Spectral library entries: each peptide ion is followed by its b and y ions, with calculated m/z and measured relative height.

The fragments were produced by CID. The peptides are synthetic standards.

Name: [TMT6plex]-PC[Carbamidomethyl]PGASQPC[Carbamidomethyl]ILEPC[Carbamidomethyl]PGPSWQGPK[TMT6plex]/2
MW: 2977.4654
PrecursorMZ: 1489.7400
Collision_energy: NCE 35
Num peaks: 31
473.328 5 y2
487.254 6 b2
530.350 11 y3
641.328 8 b4
658.409 4 y4
712.365 10 b5
799.397 8 b6
844.488 7 y5
897.974 2 y14^2
927.456 46 b7
931.520 1 y6
977.989 2 y15^2
1024.508 2 b8
1026.516 2 y16^2
1028.573 12 y7
1085.594 6 y8
1182.647 64 y9
1184.539 12 b9
1246.617 6 y21^2
1297.623 21 b10
1342.677 8 y10
1410.707 32 b11
1439.730 100 y11
1539.750 84 b12
1568.773 11 y12
1636.802 2 b13
1681.857 12 y13
1794.941 4 y14
1796.833 21 b14
1950.907 7 b16
1954.972 1 y15

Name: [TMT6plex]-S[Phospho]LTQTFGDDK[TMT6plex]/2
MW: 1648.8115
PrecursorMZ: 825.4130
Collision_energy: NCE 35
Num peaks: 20
376.276 100 y1
397.169 15 b1
456.237 2 y6^2
491.303 79 y2
510.253 1 b2
606.330 8 y3
611.300 4 b3
627.332 2 y9^2
663.351 38 y4
739.359 10 b4
810.419 29 y5
840.407 3 b5
911.467 42 y6
987.475 7 b6
1039.526 10 y7
1044.496 8 b7
1140.573 27 y8
1159.523 41 b8
1253.657 24 y9
1274.550 31 b9

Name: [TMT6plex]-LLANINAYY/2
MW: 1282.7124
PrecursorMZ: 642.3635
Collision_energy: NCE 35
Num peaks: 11
343.254 2 b1
345.145 34 y2
416.182 5 y3
456.338 7 b2
527.375 5 b3
530.225 7 y4
754.502 12 b5
868.545 10 b6
939.582 100 b7
941.473 5 y8
1102.646 7 b8

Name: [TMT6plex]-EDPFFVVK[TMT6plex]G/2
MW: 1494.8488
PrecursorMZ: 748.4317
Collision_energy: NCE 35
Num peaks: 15
359.213 11 b1
389.755 1 y5^2
433.297 11 y2
474.240 94 b2
532.366 12 y3
631.434 9 y4
710.916 17 b8^2
718.361 9 b4
778.502 7 y5
865.429 9 b5
925.571 2 y6
964.498 10 b6
1022.624 100 y7
1063.566 7 b7
1137.651 6 y8

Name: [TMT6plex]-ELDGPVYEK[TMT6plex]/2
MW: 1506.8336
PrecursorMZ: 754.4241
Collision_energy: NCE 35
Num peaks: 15
359.213 9 b1
376.276 9 y1
472.297 8 b2
505.318 7 y2
587.324 100 b3
644.345 7 b4
668.382 10 y3
767.450 1 y4
840.466 6 b6
864.503 6 y5
921.524 99 y6
1003.530 3 b7
1036.551 9 y7
1132.572 7 b8
1149.635 8 y8

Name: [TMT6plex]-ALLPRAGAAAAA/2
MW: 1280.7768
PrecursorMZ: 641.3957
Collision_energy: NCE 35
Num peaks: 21
301.207 26 b1
414.291 41 b2
426.287 2 b6^2
454.798 4 b7^2
490.316 9 b8^2
502.262 1 y7
525.835 32 b9^2
527.375 60 b3
561.353 88 b10^2
596.872 100 b11^2
624.428 7 b4
658.363 2 y8
755.416 69 y9
780.529 4 b5
851.566 2 b6
868.500 35 y10
908.588 1 b7
979.625 3 b8
981.584 43 y11
1050.662 6 b9
1121.699 7 b10

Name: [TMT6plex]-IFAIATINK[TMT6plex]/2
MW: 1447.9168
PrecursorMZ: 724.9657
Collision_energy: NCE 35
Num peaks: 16
343.254 44 b1
376.276 18 y1
444.789 1 y6^2
490.319 100 y2
553.842 1 y8^2
561.360 76 b3
603.403 29 y3
674.444 75 b4
704.450 62 y4
745.481 45 b5
775.488 92 y5
846.529 27 b6
888.572 51 y6
959.609 50 y7
1073.656 9 b8
1106.677 83 y8

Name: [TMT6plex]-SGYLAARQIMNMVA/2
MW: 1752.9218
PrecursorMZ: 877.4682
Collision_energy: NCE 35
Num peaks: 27
317.202 1 b1
374.224 2 b2
474.777 3 b7^2
537.287 6 b3
538.806 3 b8^2
595.348 5 b9^2
650.371 7 b4
660.868 11 b10^2
717.890 57 b11^2
719.371 4 y13^2
721.408 8 b5
783.410 100 b12^2
792.445 8 b6
806.390 2 y7
832.944 60 b13^2
948.546 3 b7
962.491 3 y8
1033.528 4 y9
1076.605 2 b8
1104.565 7 y10
1189.689 5 b9
1217.649 4 y11
1320.730 4 b10
1380.713 1 y12
1434.772 3 b11
1437.734 3 y13
1565.813 2 b12

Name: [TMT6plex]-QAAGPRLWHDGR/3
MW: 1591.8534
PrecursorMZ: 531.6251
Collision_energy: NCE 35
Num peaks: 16
175.119 1 y1
232.140 21 y2
358.229 1 b1
405.743 2 b6^2
429.266 1 b2
470.249 1 y7^2
484.226 1 y4
500.303 3 b3
555.325 1 b8^2
557.324 1 b4
618.323 2 y11^2
623.854 4 b9^2
670.306 1 y5
681.367 100 b10^2
709.878 3 b11^2
783.390 1 y6

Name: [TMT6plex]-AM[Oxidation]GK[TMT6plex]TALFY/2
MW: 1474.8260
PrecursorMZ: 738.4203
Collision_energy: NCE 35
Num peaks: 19
301.207 7 b1
329.150 3 y2
431.765 5 b4^2
442.234 6 y3
448.243 3 b2
482.289 6 b5^2
486.292 21 y6^2
505.264 1 b3
513.271 12 y4
514.803 2 y7^2
517.807 38 b6^2
574.349 91 b7^2
647.883 100 b8^2
963.570 1 b5
971.576 2 y6
1028.598 5 y7
1034.607 2 b6
1147.691 2 b7
1175.633 7 y8

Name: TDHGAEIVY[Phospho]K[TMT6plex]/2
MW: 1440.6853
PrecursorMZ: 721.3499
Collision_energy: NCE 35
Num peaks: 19
354.141 6 b3
376.276 21 y1
411.162 5 b4
412.201 2 b8^2
480.754 1 y5^2
482.199 14 b5
533.716 2 b9^2
544.783 2 y7^2
611.242 35 b6
613.313 100 y8^2
619.305 39 y2
670.826 4 y9^2
724.326 1 b7
823.394 19 b8
831.458 49 y4
960.500 10 y5
1031.538 12 y6
1066.424 6 b9
1088.559 25 y7

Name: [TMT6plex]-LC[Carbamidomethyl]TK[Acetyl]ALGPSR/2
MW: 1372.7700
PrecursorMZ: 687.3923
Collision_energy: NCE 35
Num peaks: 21
343.254 37 b1
359.204 8 y3
416.225 40 y4
423.241 5 b5^2
436.253 2 y8^2
479.783 8 b6^2
503.285 22 b2
508.294 5 b7^2
516.269 1 y9^2
529.309 26 y5
556.820 1 b8^2
600.346 27 y6
604.333 15 b3
770.452 22 y7
774.438 38 b4
845.475 90 b5
871.500 35 y8
958.559 100 b6
1015.581 61 b7
1031.530 96 y9
1199.666 16 b9

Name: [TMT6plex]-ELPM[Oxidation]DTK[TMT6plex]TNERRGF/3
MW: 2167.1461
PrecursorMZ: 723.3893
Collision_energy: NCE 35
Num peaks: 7
472.297 9 b2
535.310 27 y4
669.378 100 y9^2
695.886 100 b8^2
817.429 27 b10^2
831.412 27 b5
973.530 18 b12^2

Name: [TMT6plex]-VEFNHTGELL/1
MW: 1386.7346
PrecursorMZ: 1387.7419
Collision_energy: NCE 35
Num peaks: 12
458.281 8 b2
605.350 8 b3
669.357 6 y6
719.393 26 b4
783.400 4 y7
856.451 36 b5
930.468 7 y8
957.499 24 b6
1014.521 14 b7
1059.510 11 y9
1143.563 91 b8
1256.647 100 b9